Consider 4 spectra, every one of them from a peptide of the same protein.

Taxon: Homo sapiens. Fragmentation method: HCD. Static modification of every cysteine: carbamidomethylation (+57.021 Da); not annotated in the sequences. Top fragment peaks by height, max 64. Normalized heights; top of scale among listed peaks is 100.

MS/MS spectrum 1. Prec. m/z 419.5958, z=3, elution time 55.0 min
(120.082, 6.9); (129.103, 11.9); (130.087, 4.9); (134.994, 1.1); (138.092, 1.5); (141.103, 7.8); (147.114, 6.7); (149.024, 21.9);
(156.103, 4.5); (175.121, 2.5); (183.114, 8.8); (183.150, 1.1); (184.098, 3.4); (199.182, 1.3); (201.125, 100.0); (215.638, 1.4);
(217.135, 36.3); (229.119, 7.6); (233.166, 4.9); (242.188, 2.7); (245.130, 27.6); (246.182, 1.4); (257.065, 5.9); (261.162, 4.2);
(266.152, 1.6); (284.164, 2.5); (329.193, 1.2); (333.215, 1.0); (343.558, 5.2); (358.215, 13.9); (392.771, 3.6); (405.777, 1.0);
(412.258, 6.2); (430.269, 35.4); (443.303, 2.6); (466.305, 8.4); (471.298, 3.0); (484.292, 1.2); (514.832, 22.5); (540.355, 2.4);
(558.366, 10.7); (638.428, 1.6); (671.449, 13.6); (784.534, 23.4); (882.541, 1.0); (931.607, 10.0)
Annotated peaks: {"y1 +K": 147.114, "y2 +V": 246.182, "y3 +S": 333.215, "y4 +P": 430.269, "y4++": 215.638, "y5 +K": 558.366, "y6 +L": 671.449, "y7 +L": 784.534, "y7++": 392.771, "y8 +F": 931.607, "y8++": 466.305, "y9++ +P": 514.832, "y9+++": 343.558, "b2 +DL": 229.119, "y1-H2O": 129.103, "y1-NH3": 130.087, "y4-H2O": 412.258, "y5-H2O": 540.355, "a2": 201.125, "PF-CO internal": 217.135, "FL-CO internal": 233.166, "LK internal": 242.188, "PF internal": 245.130, "FL internal": 261.162, "PSV-H2O internal": 266.152, "PSV internal": 284.164, "LPF internal": 358.215, "LPFL internal": 471.298, "imm(F)": 120.082}
Proposed sequence: DLPFLLKPSVK (confidence 99%)

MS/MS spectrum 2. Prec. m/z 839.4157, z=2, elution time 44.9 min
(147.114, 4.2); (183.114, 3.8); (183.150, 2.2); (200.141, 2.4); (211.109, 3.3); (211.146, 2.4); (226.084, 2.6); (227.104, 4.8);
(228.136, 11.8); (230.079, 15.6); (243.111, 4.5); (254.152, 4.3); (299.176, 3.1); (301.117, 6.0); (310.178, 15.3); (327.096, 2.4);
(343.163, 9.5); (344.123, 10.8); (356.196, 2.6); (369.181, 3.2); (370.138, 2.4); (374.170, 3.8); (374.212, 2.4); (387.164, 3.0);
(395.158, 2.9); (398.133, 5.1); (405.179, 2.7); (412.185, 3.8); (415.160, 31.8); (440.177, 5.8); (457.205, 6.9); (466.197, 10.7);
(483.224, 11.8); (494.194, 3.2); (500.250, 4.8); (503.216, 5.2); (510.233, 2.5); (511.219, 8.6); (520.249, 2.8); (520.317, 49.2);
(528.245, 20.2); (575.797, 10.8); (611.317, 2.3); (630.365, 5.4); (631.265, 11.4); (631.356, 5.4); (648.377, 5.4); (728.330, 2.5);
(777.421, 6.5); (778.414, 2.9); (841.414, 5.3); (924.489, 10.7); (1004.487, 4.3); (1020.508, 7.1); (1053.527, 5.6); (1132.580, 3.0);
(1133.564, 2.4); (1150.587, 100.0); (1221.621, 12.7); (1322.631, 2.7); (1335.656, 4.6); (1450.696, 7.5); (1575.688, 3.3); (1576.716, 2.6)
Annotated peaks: {"y1 +K": 147.114, "y2 +Y": 310.178, "y4 +PI": 520.317, "y5 +Q": 648.377, "y6 +E": 777.421, "y7 +F": 924.489, "y8 +E": 1053.527, "y9 +P": 1150.587, "y9++": 575.797, "y10 +A": 1221.621, "y10++": 611.317, "y11 +N": 1335.656, "y12 +D": 1450.696, "b2 +IN": 228.136, "b3 +D": 343.163, "b4 +N": 457.205, "b5 +A": 528.245, "y5-NH3": 631.356, "y9-H2O": 1132.580, "y9-NH3": 1133.564, "b2-NH3": 211.109, "b4-NH3": 440.177, "b5-H2O": 510.233, "b5-NH3": 511.219, "a2": 200.141, "a5": 500.250, "PI-CO internal": 183.150, "PI internal": 211.146, "PE internal": 227.104, "ND internal": 230.079, "DNA internal": 301.117, "NDN internal": 344.123, "PIY internal": 374.212, "FEQ internal": 405.179, "NAPE internal": 412.185, "NDNA internal": 415.160, "PEFE internal": 503.216, "PEFEQP internal": 728.330}
Proposed sequence: INDNAPEFEQPIYK (confidence 99%)

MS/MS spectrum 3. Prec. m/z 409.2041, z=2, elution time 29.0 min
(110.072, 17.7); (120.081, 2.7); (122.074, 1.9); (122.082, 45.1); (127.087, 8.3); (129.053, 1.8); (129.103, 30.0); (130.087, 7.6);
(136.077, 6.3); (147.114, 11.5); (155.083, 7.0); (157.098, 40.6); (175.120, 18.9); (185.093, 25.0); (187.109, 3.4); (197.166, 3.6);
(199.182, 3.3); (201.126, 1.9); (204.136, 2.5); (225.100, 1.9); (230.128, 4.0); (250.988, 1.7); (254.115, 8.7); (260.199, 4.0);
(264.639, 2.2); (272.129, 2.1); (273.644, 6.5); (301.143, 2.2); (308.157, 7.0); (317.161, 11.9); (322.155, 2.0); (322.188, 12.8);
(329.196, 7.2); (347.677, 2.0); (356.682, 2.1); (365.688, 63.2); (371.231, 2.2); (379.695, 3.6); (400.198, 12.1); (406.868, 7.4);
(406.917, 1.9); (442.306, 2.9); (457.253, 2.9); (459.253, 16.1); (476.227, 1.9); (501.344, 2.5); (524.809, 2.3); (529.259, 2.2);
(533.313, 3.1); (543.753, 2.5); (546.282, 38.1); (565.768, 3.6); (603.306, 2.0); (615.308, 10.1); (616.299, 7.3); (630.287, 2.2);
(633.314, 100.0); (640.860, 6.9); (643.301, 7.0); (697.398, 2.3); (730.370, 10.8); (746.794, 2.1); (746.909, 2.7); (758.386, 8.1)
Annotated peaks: {"y1 +R": 175.120, "y2 +F": 322.188, "y3 +H": 459.253, "y4 +S": 546.282, "y4++": 273.644, "y5 +S": 633.314, "y5++": 317.161, "y6 +P": 730.370, "y6++": 365.688, "b2 +SP": 185.093, "b3 +S": 272.129, "y4-NH3": 529.259, "y4-H2O++": 264.639, "y5-H2O": 615.308, "y5-H2O++": 308.157, "y6-H2O++": 356.682, "b3-H2O": 254.115, "a2": 157.098, "p-H2O++": 400.198, "SH internal": 225.100, "imm(H)": 110.072, "imm(F)": 120.081}
Proposed sequence: SPSSHFR (confidence 99%)

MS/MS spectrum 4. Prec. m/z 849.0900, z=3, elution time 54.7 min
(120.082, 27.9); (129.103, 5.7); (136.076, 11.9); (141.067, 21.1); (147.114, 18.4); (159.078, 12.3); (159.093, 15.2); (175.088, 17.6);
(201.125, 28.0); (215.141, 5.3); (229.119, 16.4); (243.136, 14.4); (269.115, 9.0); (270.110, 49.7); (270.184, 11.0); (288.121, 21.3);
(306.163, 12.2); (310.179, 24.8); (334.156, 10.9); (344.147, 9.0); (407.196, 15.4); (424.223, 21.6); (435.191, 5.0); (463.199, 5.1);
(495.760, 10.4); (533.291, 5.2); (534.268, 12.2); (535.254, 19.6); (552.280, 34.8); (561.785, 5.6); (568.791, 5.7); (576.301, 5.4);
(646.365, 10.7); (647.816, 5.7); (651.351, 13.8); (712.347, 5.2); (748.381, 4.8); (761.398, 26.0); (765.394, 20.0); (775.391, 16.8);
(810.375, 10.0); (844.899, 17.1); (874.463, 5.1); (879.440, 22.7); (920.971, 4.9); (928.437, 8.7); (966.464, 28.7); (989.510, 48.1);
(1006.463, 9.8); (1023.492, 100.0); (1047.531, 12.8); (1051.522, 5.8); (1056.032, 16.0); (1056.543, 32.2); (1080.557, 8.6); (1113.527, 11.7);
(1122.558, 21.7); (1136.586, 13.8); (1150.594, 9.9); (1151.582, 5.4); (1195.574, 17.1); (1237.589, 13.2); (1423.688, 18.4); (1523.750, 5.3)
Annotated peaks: {"y1 +K": 147.114, "y2 +Y": 310.179, "y3 +N": 424.223, "y4 +Q": 552.280, "y5 +V": 651.351, "y6 +N": 765.394, "y7 +N": 879.440, "y8 +S": 966.464, "y9 +G": 1023.492, "y10 +V": 1122.558, "y10++": 561.785, "y11 +D": 1237.589, "y19++": 1056.032, "b2 +GT": 159.078, "b3 +E": 288.121, "b4 +F": 435.191, "b10": 1080.557, "b11 +D": 1195.574, "b13 +LD": 1423.688, "b13++": 712.347, "y1-H2O": 129.103, "y3-NH3": 407.196, "y4-H2O": 534.268, "y4-NH3": 535.254, "y9-NH3": 1006.463, "y19-NH3++": 1047.531, "b2-H2O": 141.067, "b3-H2O": 270.110, "LD-CO internal": 201.125, "LD internal": 229.119, "DLD internal": 344.147, "imm(F)": 120.082, "imm(Y)": 136.076}
Proposed sequence: GTEFPLNHALDLDVGSNNVQNYK (confidence 99%)

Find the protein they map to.
Protocadherin beta-16 (PCDHB16, Q9NRJ7).

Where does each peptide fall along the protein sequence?
GTEFPLNHALDLDVGSNNVQNYK (149-171), SPSSHFR (173-179), INDNAPEFEQPIYK (235-248), DLPFLLKPSVK (388-398).

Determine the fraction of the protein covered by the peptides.
Covered: 55 of 776 residues = 7%.